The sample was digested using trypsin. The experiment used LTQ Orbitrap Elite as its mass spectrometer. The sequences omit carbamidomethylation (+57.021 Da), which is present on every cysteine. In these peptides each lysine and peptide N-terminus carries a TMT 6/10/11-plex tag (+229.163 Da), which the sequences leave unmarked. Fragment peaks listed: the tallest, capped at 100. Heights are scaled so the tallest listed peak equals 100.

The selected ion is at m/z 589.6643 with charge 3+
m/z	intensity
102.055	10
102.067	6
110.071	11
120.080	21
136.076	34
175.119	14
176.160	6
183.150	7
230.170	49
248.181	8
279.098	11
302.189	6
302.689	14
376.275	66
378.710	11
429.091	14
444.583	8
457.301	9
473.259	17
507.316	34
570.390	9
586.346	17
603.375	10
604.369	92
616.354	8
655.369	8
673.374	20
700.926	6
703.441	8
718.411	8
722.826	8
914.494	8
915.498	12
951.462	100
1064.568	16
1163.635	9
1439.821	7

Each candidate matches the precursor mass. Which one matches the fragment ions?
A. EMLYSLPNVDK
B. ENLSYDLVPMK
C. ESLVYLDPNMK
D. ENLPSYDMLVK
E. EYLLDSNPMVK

B, which is ENLSYDLVPMK. Matches among the b and y ions: 1 for A, 10 for B, 3 for C, 3 for D and 2 for E.

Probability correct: 99%
Interpreted peaks:
376.275  y1+
507.316  y2+
604.369  y3+
302.689  y3++
703.441  y4+
473.259  b2+
586.346  b3+
673.374  b4+
951.462  b6+
1163.635  b8+
655.369  b4-H2O+
279.098  internal-YD
102.055  imm E
136.076  imm Y
230.170  tag ion